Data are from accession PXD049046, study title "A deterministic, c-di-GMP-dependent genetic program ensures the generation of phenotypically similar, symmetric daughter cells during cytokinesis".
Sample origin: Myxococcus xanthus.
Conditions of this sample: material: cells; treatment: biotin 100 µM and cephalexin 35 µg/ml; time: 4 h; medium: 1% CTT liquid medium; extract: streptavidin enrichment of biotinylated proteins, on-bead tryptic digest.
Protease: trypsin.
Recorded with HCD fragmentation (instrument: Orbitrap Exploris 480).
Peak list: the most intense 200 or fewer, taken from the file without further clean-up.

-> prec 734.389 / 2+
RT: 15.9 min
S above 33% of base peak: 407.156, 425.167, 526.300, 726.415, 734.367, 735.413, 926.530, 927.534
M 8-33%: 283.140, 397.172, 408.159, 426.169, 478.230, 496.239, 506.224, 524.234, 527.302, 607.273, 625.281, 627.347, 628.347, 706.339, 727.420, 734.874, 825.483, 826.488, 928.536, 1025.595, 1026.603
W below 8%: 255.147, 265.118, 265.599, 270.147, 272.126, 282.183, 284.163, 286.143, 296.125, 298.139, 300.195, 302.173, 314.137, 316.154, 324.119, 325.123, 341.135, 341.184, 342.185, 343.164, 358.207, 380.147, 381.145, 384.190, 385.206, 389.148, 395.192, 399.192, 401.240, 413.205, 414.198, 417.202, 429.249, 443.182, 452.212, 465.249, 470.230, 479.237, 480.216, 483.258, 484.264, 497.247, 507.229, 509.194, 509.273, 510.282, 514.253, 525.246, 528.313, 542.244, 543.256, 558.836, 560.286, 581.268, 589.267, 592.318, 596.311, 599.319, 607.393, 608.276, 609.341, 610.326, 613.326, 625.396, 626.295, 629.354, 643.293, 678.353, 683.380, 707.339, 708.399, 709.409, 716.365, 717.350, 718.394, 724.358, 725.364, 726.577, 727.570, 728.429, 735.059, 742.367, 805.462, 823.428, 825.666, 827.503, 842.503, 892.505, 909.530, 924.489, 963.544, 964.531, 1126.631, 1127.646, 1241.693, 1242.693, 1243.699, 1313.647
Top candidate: EPDTVTVVTPANPK
Est. probability: 99%
Modifications: none; Chemical formula: C64H106N16O23; Calculated mass: 1466.7617 Da; Matched intensity: 57%; Cleavages seen: 10 of 13; Measured neutral mass: 1466.763 Da; Stretches of unproven order: E1-P2, N12-K14
Fragment matches:
270.147: internal TPA
283.140: internal PAN
284.163: internal TVT-18
302.173: internal TVT
314.137: a3
324.119: b3-18
325.123: b3-18 isotope
341.184: y3-17
342.185: y3-17 isotope
358.207: y3
384.190: internal TPAN
401.240: internal TVTV
413.205: internal PDTV
425.167: b4-18
426.169: b4-18 isotope
429.249: y4
443.182: b4
509.273: y5-17
514.253: a5
524.234: b5-18
526.300: y5
527.302: y5 isotope
542.244: b5
609.341: y6-18
610.326: y6-17
625.281: b6-18
627.347: y6
628.347: y6 isotope
629.354: y6 2nd isotope
643.293: b6
708.399: y7-18
724.358: b7-18
725.364: b7-18 isotope
726.415: y7
727.420: y7 isotope
728.429: y7 2nd isotope
742.367: b7
823.428: b8-18
825.483: y8
826.488: y8 isotope
926.530: y9
927.534: y9 isotope
928.536: y9 2nd isotope
1025.595: y10
1026.603: y10 isotope
1126.631: y11
1241.693: y12
1242.693: y12 isotope
1243.699: y12 2nd isotope